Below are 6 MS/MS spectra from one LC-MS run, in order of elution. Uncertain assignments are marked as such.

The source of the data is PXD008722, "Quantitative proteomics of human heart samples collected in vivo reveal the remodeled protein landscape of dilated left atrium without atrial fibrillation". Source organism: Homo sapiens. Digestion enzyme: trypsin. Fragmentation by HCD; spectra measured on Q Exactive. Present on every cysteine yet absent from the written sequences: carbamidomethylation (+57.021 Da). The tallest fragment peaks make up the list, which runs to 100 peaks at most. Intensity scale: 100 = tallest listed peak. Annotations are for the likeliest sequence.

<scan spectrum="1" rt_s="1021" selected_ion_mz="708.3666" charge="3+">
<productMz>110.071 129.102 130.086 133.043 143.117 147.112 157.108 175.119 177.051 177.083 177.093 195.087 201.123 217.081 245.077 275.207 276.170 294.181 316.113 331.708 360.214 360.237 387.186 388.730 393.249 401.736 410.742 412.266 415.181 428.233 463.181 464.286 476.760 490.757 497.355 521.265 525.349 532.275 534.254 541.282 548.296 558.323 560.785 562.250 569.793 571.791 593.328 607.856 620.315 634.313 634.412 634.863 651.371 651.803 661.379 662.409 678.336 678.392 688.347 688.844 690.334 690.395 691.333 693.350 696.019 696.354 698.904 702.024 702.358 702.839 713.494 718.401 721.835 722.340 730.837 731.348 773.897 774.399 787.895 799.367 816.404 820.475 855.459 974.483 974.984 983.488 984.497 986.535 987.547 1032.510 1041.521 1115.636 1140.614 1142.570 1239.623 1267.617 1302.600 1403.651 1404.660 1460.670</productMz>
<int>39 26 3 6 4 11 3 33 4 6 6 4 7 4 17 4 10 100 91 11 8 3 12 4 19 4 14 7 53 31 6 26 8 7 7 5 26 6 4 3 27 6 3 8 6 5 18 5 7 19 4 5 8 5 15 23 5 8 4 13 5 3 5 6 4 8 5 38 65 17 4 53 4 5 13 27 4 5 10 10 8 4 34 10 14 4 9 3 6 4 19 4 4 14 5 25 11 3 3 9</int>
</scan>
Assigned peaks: 110.071 immonium H, 133.043 immonium C(cam), 157.108 y1-H2O, 175.119 y1, 195.087 internal HG, 331.708 b6++, 360.214 b7++, 360.237 y3, 401.736 b8-H2O++, 410.742 b8++, 412.266 b4, 428.233 y8++, 490.757 b9++, 497.355 a5, 521.265 y10++, 525.349 b5, 532.275 b10-H2O++, 541.282 b10++, 548.296 y5, 560.785 b11-H2O++, 569.793 b11++, 571.791 y11++, 634.313 b12++, 634.412 a6, 651.803 y12++, 661.379 y6, 662.409 b6, 702.024 parent-H2O+++, 702.358 parent-NH3+++, 702.839 b13++, 718.401 y7, 721.835 y14-H2O++, 722.340 y14-H2O++ M+1, 730.837 y14++, 731.348 b14++, 787.895 b15++, 799.367 y15++, 816.404 b16++, 820.475 b8, 855.459 y8, 974.483 b19++, 974.984 y19-NH3++, 983.488 y19++, 984.497 y9, 1041.521 y10, 1142.570 y11, 1239.623 a12, 1267.617 b12, 1302.600 y12, 1403.651 y13, 1404.660 y13 M+1, 1460.670 y14
Candidate: RALALHGTCTGEHGIGMGKR picked at isotope +1 - secure

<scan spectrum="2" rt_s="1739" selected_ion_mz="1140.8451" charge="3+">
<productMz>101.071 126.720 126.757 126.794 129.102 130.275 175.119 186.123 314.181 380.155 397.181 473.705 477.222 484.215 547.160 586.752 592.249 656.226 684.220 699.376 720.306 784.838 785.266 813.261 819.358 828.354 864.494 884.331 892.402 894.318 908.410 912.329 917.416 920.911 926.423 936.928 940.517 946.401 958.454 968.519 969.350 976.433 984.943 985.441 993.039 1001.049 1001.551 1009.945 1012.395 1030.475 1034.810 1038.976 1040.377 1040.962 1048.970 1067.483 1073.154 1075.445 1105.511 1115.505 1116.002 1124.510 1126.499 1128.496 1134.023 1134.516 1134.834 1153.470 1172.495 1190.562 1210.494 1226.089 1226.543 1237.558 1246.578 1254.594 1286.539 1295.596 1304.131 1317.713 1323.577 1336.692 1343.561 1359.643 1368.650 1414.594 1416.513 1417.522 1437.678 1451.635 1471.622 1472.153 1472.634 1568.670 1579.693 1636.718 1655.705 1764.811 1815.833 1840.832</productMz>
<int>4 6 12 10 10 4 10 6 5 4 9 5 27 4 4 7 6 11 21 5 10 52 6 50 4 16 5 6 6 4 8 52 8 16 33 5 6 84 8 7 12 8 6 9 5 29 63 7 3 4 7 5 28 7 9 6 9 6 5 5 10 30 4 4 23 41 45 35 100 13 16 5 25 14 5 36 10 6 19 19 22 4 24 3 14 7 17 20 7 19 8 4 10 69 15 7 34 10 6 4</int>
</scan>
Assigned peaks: 101.071 immonium Q, 175.119 y1, 186.123 internal GK, 314.181 internal QGK, 397.181 internal PGAGN, 473.705 y8++, 477.222 y4, 547.160 b5, 586.752 y10++, 592.249 y5, 656.226 a6, 684.220 b6, 720.306 y6, 784.838 y15++, 785.266 a7, 813.261 b7, 828.354 y16++, 884.331 a8, 892.402 y17++, 894.318 b8-H2O, 912.329 b8, 917.416 b18-H2O++, 920.911 y18++, 926.423 b18++, 946.401 y8, 969.350 b9, 976.433 y19-NH3++, 984.943 y19++, 985.441 y19++ M+1, 1030.475 b21-NH3++, 1034.810 y30+++, 1038.976 b21++, 1048.970 y20++, 1067.483 b22++, 1073.154 y31+++, 1075.445 y9, 1105.511 y21++, 1115.505 b23-H2O++, 1116.002 b23-NH3++, 1124.510 b23++, 1134.023 y22++, 1134.516 y22++ M+1, 1134.834 parent-NH3+++, 1153.470 b11, 1172.495 y10, 1190.562 y23++, 1210.494 b12, 1226.089 y24++, 1237.558 b25++, 1254.594 y25++, 1286.539 y11, 1304.131 y26++, 1323.577 b13, 1343.561 y12, 1359.643 y27-H2O++, 1368.650 y27++, 1414.594 y13, 1451.635 b14, 1471.622 y14, 1472.153 b29++, 1472.634 y14 M+1, 1568.670 y15, 1579.693 b15, 1636.718 b16, 1655.705 y16, 1764.811 b17, 1840.832 y18
Candidate: SDDNDHEVGALGLQQGKSPGAGNPEPEQDCAAR picked at isotope +1 - secure

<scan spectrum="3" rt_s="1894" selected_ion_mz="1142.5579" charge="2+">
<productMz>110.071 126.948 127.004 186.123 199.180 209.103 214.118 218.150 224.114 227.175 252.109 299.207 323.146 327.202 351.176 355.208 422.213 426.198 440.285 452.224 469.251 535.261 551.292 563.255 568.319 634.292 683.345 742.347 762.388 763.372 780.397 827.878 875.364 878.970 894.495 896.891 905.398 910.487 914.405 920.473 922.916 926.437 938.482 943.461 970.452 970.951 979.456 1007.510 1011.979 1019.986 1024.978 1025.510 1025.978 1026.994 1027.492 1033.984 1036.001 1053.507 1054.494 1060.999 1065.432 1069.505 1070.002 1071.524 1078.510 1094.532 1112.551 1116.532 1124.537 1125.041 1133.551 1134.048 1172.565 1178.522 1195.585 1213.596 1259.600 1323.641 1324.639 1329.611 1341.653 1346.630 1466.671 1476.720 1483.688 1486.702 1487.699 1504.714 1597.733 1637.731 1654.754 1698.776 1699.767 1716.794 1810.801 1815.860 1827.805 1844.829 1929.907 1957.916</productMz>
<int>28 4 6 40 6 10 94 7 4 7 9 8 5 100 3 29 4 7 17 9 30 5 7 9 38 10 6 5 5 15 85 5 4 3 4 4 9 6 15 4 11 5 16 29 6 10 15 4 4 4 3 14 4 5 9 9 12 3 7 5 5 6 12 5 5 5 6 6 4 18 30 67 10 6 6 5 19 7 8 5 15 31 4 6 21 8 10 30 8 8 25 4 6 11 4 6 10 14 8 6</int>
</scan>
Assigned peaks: 110.071 immonium H, 186.123 a2, 199.180 internal II-CO, 209.103 internal HA, 214.118 b2, 218.150 y2, 224.114 internal NH-CO, 227.175 internal II, 252.109 internal NH, 299.207 a3, 323.146 internal NHA, 327.202 b3, 351.176 internal VNH, 355.208 y3, 422.213 internal VNHA, 426.198 internal PDVN, 440.285 b4, 452.224 y4-NH3, 469.251 y4, 551.292 y5-NH3, 563.255 internal PDVNH, 568.319 y5, 634.292 internal PDVNHA, 683.345 y6, 742.347 y13++, 762.388 y7-H2O, 763.372 y7-NH3, 780.397 y7, 827.878 y15++, 910.487 a8, 914.405 y16-NH3++, 920.473 b8-H2O, 922.916 y16++, 926.437 y8-NH3, 938.482 b8, 943.461 y8, 970.452 y17-H2O++, 970.951 y17-NH3++, 979.456 y17++, 1007.510 b9-H2O, 1024.978 b18-H2O++, 1025.510 b9, 1026.994 y18-H2O++, 1027.492 y18-NH3++, 1033.984 b18++, 1036.001 y18++, 1053.507 y9-H2O, 1054.494 y9-NH3, 1060.999 b19-NH3++, 1069.505 b19++, 1070.002 b19++ M+1, 1071.524 y9, 1094.532 b10-H2O, 1112.551 b10, 1133.551 parent-H2O++, 1134.048 parent-NH3++, 1172.565 y10, 1195.585 b11-H2O, 1213.596 b11, 1259.600 y11, 1323.641 b12-H2O, 1324.639 b12-H2O M+1, 1329.611 y12-NH3, 1341.653 b12, 1346.630 y12, 1466.671 y13-NH3, 1476.720 a13, 1483.688 y13, 1486.702 b13-H2O, 1487.699 b13-NH3, 1504.714 b13, 1597.733 y14, 1637.731 y15-NH3, 1654.754 y15, 1698.776 b15-H2O, 1699.767 b15-NH3, 1716.794 b15, 1815.860 b16, 1827.805 y16-NH3, 1844.829 y16, 1929.907 b17, 1957.916 y17
Candidate: NVIIW[Trp->Kynurenin]GNHSSTQYPDVNHAK - probable

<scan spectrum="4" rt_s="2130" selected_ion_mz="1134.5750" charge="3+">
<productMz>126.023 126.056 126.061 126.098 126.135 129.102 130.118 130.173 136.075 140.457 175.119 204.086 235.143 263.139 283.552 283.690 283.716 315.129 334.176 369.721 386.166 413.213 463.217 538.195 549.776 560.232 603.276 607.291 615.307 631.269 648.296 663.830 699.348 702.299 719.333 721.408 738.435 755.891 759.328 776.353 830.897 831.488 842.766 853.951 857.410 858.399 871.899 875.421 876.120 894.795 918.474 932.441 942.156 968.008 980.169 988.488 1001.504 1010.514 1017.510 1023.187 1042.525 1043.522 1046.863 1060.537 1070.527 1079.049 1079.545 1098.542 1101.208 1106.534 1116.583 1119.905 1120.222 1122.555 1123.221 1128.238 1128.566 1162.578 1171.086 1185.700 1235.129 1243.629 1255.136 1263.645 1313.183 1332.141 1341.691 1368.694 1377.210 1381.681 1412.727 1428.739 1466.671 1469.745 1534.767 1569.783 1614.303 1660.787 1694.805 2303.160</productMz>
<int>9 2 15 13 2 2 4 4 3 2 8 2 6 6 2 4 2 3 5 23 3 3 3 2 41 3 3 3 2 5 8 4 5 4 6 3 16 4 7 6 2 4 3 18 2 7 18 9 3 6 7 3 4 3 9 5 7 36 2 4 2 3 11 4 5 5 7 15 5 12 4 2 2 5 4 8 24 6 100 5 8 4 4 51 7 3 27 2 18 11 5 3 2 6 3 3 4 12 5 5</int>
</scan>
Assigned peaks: 136.075 immonium Y, 175.119 y1, 235.143 a2, 263.139 b2, 315.129 internal AEN, 334.176 b3, 369.721 y6++, 386.166 internal AENA, 463.217 b4, 549.776 y9++, 560.232 b5-NH3, 607.291 y10++, 631.269 b6-NH3, 648.296 b6, 663.830 y11++, 699.348 y12++, 702.299 b7-NH3, 719.333 b7, 721.408 y6-NH3, 738.435 y6, 755.891 y13++, 759.328 b8-NH3, 776.353 b8, 853.951 y15++, 857.410 b9-H2O, 858.399 b9-NH3, 875.421 b9, 918.474 y16++, 932.441 b10, 1001.504 y18-H2O++, 1010.514 y18++, 1023.187 y29+++, 1042.525 b11-H2O, 1043.522 b11-NH3, 1046.863 y30+++, 1060.537 b11, 1070.527 y19-NH3++, 1079.049 y19++, 1079.545 y19++ M+1, 1098.542 y9, 1101.208 y31+++, 1122.555 y20++, 1128.238 parent-H2O+++, 1128.566 parent-NH3+++, 1162.578 y21-NH3++, 1171.086 y21++, 1235.129 y22++, 1255.136 y23-NH3++, 1263.645 y23++, 1313.183 y24++, 1332.141 b26++, 1341.691 y25++, 1368.694 y26-NH3++, 1377.210 y26++, 1381.681 b14, 1412.727 y27++, 1469.745 y28++, 1569.783 y30++, 1694.805 b17, 2303.160 b23
Candidate: VYAENAAGVGKPSHPSEPVLAIDACEPPRNVR picked at isotope +1 - secure

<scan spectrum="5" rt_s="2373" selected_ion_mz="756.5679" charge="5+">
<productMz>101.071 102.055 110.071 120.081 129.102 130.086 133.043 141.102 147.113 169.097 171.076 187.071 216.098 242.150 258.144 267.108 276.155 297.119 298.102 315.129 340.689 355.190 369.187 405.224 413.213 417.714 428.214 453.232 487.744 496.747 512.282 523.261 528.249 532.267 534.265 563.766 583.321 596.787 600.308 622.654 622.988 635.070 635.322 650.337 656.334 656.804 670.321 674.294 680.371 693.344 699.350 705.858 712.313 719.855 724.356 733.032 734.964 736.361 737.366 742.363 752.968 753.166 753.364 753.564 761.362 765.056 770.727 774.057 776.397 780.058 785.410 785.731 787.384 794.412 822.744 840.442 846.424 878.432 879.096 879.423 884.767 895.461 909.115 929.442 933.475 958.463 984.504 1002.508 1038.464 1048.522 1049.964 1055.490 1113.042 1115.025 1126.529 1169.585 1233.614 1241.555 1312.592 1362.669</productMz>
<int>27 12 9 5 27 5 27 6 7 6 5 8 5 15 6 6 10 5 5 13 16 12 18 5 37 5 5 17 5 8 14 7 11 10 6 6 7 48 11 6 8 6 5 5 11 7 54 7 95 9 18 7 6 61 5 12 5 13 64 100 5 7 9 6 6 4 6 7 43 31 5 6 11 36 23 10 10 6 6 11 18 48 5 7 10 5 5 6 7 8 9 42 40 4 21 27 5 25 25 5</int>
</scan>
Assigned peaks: 101.071 immonium Q, 102.055 immonium E, 110.071 immonium H, 120.081 immonium F, 129.102 y1-H2O, 130.086 y1-NH3, 133.043 immonium C(cam), 141.102 internal PA-CO, 147.113 y1, 169.097 internal PA, 187.071 internal GE, 216.098 internal TN, 242.150 internal LQ, 258.144 y2-H2O, 267.108 internal EH, 276.155 y2, 315.129 internal QAN[Deamidated], 340.689 y6++, 369.187 b6++, 405.224 internal PAVH, 413.213 y3, 417.714 b7++, 428.214 internal LQAN[Deamidated], 453.232 b8++, 487.744 b9-H2O++, 496.747 b9++, 512.282 y4, 523.261 b10-H2O++, 528.249 y9++, 532.267 b10++, 534.265 internal PAVHE, 563.766 y10++, 583.321 y5, 596.787 b11++, 600.308 b5, 622.654 b17+++, 622.988 b17+++ M+1, 656.334 b18+++, 656.804 y12++, 670.321 b12++, 680.371 y6, 699.350 b19+++, 712.313 y13-NH3++, 719.855 b13++, 737.366 b6, 742.363 b20+++, 752.968 parent-NH3^5, 753.166 parent-NH3^5 M+1, 753.364 parent-NH3^5 M+2, 753.564 parent-NH3^5 M+3, 776.397 b14++, 780.058 b21+++, 794.412 y7, 822.744 b22+++, 840.442 b15++, 846.424 b23+++, 878.432 y8-NH3, 884.767 b24+++, 895.461 y8, 929.442 y25+++, 933.475 b17++, 958.463 y26+++, 1038.464 y9-NH3, 1048.522 b19++, 1049.964 y19++, 1055.490 y9, 1113.042 b20++, 1126.529 y10, 1169.585 b21++, 1233.614 b22++, 1241.555 y11, 1312.592 y12
Candidate: SRVQEHPASAEFVLKGETEELQAN[Deamidated]ACTNPAVHEK picked at isotope +1 - probable

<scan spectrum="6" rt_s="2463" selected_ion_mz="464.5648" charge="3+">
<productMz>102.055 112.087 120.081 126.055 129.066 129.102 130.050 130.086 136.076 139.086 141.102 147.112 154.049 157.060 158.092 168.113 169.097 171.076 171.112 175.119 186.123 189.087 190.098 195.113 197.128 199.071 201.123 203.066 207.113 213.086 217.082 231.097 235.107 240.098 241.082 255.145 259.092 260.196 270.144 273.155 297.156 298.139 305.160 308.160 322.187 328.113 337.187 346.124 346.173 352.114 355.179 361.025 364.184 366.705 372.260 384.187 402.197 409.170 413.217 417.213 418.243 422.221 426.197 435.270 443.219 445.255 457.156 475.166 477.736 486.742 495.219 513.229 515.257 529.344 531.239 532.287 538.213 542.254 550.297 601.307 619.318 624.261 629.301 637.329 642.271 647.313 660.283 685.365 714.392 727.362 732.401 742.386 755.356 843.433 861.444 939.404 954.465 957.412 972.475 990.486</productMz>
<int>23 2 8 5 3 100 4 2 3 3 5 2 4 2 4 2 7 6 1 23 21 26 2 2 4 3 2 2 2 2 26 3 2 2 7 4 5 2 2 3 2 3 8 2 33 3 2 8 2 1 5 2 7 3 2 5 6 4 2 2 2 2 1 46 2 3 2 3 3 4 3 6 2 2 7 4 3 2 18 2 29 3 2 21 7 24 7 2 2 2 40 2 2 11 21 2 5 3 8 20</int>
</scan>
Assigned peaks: 102.055 immonium E, 112.087 immonium R-NH3, 120.081 immonium F, 158.092 y1-NH3, 168.113 b2-H2O, 169.097 b2-NH3, 175.119 y1, 186.123 b2, 189.087 internal SE-CO, 199.071 internal SE-H2O, 201.123 internal LS, 217.082 internal SE, 231.097 internal EE-CO, 241.082 internal EE-H2O, 255.145 b3-H2O, 259.092 internal EE, 273.155 b3, 298.139 internal LSD[Dehydrated], 305.160 y2-NH3, 322.187 y2, 328.113 internal SEE-H2O, 346.124 internal SEE, 366.705 y6++, 384.187 b4-H2O, 402.197 b4, 418.243 y3-NH3, 422.221 y7-H2O++, 435.270 y3, 475.166 internal SEEE, 486.742 y8-H2O++, 513.229 b5-H2O, 515.257 y4-NH3, 531.239 b5, 532.287 y4, 601.307 y5-H2O, 619.318 y5, 642.271 b6-H2O, 660.283 b6, 714.392 y6-H2O, 732.401 y6, 755.356 b7-H2O, 843.433 y7-H2O, 861.444 y7, 939.404 b9-H2O, 957.412 b9, 972.475 y8-H2O, 990.486 y8
Candidate: GKSEEELSD[Dehydrated]LFR - favoured or GKSEEELS[Dehydrated]DLFR - outside chance
Localization is not certain.